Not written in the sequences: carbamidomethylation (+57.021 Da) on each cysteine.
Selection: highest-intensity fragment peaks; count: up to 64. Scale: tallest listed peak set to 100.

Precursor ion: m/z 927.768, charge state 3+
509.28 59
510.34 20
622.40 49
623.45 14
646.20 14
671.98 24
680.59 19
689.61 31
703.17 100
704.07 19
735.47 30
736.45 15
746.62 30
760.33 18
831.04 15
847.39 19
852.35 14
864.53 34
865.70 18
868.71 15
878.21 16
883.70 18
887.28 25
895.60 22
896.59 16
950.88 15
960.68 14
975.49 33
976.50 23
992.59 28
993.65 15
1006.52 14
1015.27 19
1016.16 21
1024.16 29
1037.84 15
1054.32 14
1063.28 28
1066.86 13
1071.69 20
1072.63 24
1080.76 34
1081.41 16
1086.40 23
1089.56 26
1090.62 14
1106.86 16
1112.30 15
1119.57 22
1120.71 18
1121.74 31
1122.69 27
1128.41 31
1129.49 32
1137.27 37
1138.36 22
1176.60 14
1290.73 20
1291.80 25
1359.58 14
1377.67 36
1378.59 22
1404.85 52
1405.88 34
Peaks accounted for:
509.28: y4
622.40: y5 +I
735.47: y6 +I
864.53: y7 +E
992.59: y8 +Q
1121.74: y9 +E
1404.85: y11 +PW
746.62: y12++ +S
1112.30: y20++
760.33: b8
847.39: b9 +S
975.49: b10 +Q
1089.56: b11 +N
1176.60: b12 +S
1377.67: b14 +NS
689.61: b14++
831.04: b16++ +PW
895.60: b17++ +E
1024.16: b19++ +QE
1080.76: b20++ +I
1137.27: b21++ +I
1359.58: b14-H2O
1071.69: b20-H2O++
646.20: b6 or b13++
703.17: y11++ or b7
1290.73: y10-NH3 or b13
510.34: y4 isotope
623.45: y5 isotope
736.45: y6 isotope
865.70: y7 isotope
976.50: b10 isotope
993.65: y8 isotope
1090.62: b11 isotope
1122.69: y9 isotope
1378.59: b14 isotope
1405.88: y11 isotope
Sequences that fit:
* RNSSNSGGSQNSNSPWEQEIISQFK (very high)
Modifications: none | Bond coverage: 14 of 24 | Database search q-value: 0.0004 | Organism: Mesomycoplasma hyopneumoniae | Precursor neutral mass: 2780.282 Da | Order not shown by the fragments: R1-N5, S6-G8, P15-W16, S22-K25

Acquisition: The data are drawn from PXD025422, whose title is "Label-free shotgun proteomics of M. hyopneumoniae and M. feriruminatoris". The study covers Mesomycoplasma hyopneumoniae 232 and Mycoplasma feriruminatoris. Experimental condition: strain: 232; material: cells; medium: Hayflick medium without glucose with 0.5% sodium pyruvate; time: 48 h growth. Cleaved with trypsin. The spectra come from LTQ Orbitrap Velos, and fragmentation was by CID. Fragment masses are of low resolution, good to about 0.5 m/z.